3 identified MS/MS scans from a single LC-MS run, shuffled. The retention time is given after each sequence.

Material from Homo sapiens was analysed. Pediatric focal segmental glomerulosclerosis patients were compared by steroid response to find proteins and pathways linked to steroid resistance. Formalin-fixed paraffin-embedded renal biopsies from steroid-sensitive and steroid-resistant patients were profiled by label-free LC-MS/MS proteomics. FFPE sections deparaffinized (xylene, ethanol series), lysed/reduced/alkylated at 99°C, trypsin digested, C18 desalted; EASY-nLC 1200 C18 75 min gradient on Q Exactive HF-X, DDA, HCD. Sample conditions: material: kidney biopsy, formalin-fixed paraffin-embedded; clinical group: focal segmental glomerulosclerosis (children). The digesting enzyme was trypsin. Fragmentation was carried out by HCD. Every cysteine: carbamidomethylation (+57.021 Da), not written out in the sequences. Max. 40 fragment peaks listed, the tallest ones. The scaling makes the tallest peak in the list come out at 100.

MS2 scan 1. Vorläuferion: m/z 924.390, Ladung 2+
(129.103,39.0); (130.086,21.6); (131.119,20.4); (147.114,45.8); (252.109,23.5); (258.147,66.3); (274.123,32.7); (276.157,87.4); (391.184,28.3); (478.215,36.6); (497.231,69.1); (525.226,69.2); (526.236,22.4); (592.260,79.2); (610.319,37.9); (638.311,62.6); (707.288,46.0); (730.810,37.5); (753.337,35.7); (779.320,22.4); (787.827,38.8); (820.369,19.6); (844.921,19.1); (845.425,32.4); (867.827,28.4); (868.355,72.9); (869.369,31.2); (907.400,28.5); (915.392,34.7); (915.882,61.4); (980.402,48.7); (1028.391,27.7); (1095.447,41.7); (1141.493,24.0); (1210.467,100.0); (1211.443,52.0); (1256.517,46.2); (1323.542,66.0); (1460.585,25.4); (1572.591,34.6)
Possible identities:
* LCNHLDDCLDNSDEK (prob. 99%)
Matched peaks: y1-H2O = 129.10, y1-NH3 = 130.09, y1 = 147.11, internal-NH = 252.11, y2-H2O = 258.15, b2 = 274.12, y2 = 276.16, y3 = 391.18, y4 = 478.22, a4 = 497.23, b4 = 525.23, y5 = 592.26, a5 = 610.32, b5 = 638.31, y6 = 707.29, y12 2+ = 730.81, b6 = 753.34, y13-NH3 2+ = 779.32, y13 2+ = 787.83, y7 = 820.37, y14 2+ = 867.83, b7 = 868.36, p-H2O 2+ = 915.39, p-NH3 2+ = 915.88, y8 = 980.40, b8 = 1028.39, y9 = 1095.45, b9 = 1141.49, y10 = 1210.47, b10 = 1256.52, y11 = 1323.54, y12 = 1460.59, b13 = 1572.59
Retention time: 17.7 min

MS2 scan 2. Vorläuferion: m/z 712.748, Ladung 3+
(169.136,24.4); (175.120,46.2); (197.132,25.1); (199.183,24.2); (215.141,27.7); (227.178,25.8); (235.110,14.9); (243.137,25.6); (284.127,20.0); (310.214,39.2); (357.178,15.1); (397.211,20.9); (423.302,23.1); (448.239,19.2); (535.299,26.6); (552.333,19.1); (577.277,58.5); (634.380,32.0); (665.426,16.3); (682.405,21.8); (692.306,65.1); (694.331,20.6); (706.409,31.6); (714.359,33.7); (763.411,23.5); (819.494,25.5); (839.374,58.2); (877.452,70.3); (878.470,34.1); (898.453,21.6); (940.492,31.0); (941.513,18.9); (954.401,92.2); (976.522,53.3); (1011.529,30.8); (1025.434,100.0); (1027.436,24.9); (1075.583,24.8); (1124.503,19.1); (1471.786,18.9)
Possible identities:
* LEPVLLPGEIVVNEVNFVR (prob. 99%)
Matched peaks: y1 = 175.12, a2 = 215.14, b2 = 243.14, internal-PVL = 310.21, internal-LPGE = 397.21, y4 = 535.30, b5 = 552.33, b6 = 665.43, y6 = 763.41, b8 = 819.49, y7 = 877.45, y8 = 976.52, y9 = 1075.58, y13 = 1471.79
Probable co-eluting peptide: ILLDQVEEAVADFDECIR [z=3] - b2 = 227.18, y4 = 577.28, y5 = 692.31, y6 = 839.37, b8 = 940.49, y7 = 954.40, b9 = 1011.53, y8 = 1025.43, y9 = 1124.50
Retention time: 71.9 min

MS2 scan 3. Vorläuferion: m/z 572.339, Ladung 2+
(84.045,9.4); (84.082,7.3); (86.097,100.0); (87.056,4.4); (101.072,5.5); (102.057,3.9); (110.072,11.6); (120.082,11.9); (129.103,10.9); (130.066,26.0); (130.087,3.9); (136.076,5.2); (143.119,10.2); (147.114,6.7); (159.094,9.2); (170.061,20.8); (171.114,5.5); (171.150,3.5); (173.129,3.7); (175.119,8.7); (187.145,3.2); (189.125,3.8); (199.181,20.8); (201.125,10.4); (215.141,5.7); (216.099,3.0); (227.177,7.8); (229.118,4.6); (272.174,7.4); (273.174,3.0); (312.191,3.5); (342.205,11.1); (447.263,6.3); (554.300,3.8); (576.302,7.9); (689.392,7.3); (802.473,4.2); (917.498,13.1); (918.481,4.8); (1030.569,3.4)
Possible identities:
* LLDLLKGDEK (prob. 99%)
Matched peaks: imm(E-H2O) = 84.05, imm(K-NH3) = 84.08, imm(L/I) = 86.10, imm(E) = 102.06, y1-H2O = 129.10, y1-NH3 = 130.09, y1 = 147.11, a2 = 199.18, internal-LD-CO = 201.13, b2 = 227.18, internal-LD = 229.12, b3 = 342.21, y5 = 576.30, y6 = 689.39, y7 = 802.47, y8 = 917.50
Retention time: 34.8 min